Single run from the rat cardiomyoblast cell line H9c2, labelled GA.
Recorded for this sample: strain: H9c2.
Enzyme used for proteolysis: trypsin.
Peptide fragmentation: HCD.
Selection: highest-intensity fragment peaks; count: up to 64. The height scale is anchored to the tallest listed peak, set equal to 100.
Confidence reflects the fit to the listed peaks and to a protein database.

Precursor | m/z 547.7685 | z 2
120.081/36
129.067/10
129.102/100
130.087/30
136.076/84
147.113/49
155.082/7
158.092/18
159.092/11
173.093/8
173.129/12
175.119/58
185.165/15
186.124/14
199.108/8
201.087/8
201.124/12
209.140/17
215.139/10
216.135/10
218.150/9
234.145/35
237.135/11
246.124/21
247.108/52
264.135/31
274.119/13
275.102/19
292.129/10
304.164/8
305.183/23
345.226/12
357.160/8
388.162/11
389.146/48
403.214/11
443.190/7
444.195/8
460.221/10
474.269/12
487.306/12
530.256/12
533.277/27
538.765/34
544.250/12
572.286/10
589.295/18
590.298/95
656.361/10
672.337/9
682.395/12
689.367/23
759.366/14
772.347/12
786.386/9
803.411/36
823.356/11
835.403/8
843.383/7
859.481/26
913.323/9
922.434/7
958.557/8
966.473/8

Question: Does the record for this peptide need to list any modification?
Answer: Modifications to report: none.

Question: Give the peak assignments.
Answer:
mz,ion
147.11,y_1
234.15,y_2
305.18,y_3
533.28,y_5
590.30,y_6
689.37,y_7
803.41,y_8
966.47,y_9
292.13,b_2
129.10,y_1-H2O
130.09,y_1-NH3
216.14,y_2-H2O
572.29,y_6-H2O
672.34,y_7-NH3
786.39,y_8-NH3
274.12,b_2-H2O
275.10,b_2-NH3
388.16,b_3-H2O
389.15,b_3-NH3
544.25,b_5-H2O
772.35,b_7-H2O
843.38,b_8-H2O
264.14,a_2
538.77,parent-H2O²⁺
155.08,internal-GP
357.16,internal-GPMA
136.08,immonium Y

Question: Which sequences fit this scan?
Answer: QYNVGPMASK
P(correct): 99%